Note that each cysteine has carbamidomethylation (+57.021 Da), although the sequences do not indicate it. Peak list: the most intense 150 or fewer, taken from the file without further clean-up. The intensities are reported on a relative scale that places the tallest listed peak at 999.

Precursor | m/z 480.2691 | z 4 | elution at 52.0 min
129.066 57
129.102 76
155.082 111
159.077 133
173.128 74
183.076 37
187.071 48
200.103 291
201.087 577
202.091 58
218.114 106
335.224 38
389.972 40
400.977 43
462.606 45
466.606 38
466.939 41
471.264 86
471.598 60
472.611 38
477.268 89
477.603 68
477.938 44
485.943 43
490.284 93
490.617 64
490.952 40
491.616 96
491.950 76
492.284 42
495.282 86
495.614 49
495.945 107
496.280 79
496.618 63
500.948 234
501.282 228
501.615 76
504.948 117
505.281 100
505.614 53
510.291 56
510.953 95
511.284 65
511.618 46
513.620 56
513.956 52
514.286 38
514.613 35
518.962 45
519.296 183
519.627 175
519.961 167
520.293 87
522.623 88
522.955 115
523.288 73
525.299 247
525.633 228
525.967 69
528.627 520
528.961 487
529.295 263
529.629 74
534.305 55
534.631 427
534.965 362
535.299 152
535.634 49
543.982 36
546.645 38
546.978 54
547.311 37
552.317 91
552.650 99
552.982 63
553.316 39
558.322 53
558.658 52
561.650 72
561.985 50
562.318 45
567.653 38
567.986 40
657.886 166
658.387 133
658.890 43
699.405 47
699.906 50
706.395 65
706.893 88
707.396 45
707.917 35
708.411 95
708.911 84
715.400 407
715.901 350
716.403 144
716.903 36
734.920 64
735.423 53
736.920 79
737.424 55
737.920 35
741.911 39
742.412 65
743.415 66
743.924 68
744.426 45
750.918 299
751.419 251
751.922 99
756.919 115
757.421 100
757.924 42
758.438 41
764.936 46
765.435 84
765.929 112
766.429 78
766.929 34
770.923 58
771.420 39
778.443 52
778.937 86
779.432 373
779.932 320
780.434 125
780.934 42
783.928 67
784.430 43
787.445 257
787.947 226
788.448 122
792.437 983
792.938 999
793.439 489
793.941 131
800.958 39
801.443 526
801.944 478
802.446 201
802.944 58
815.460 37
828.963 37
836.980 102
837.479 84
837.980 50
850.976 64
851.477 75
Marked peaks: 792.938 b14-H2O(2+) M+1, 792.437 b14-H2O(2+), 201.087 y2-NH3, 801.443 b14(2+), 793.439 b14-H2O(2+) M+2, 801.944 b14(2+) M+1, 534.631 b14(3+), 715.400 b12(2+), 534.965 b14(3+) M+1, 715.901 b12(2+) M+1, 750.918 b13(2+), 200.103 y2-H2O, 751.419 b13(2+) M+1, 500.948 b13(3+), 501.282 b13(3+) M+1, 802.446 b14(2+) M+2, 657.886 b11(2+), 535.299 b14(3+) M+2, 716.403 b12(2+) M+2, 658.387 b11(2+) M+1, 159.077 a2, 793.941 b14-H2O(2+) M+3, 218.114 y2, 751.922 b13(2+) M+2, 477.268 b12(3+), 706.893 b12-NH3(2+), 471.264 b4, 501.615 b13(3+) M+2, 851.477 b15(2+) M+1, 477.603 b12(3+) M+1, 742.412 b13-NH3(2+), 706.395 b12-H2O(2+), 850.976 b15(2+), 802.944 b14(2+) M+3, 202.091 y2-NH3 M+1, 535.634 b14(3+) M+3, 187.071 b2, 707.396 b12-NH3(2+) M+1, 477.938 b12(3+) M+2, 658.890 b11(2+) M+2, 567.986 b15(3+) M+1, 741.911 b13-H2O(2+), 567.653 b15(3+), 716.903 b12(2+) M+3
Rank 1: DAKRLIGRKFEDATVQA
Confidence in the match: near certain, 99%
Modified residues: none
Chemical formula: C83H140N26O26
Error: +2.1 ppm
Explained intensity: 50%
Bonds covered: 7 of 16
Measured neutral mass: 1917.047 Da
Order not fixed by the main ion series: D1-A2, K3-R4, L5-E11, Q16-A17

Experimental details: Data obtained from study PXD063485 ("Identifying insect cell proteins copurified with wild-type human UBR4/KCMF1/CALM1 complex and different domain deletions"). In terms of species, the sample is from Trichoplusia ni. enzyme=Asp-N. Data were collected with HCD fragmentation on Orbitrap Exploris 480.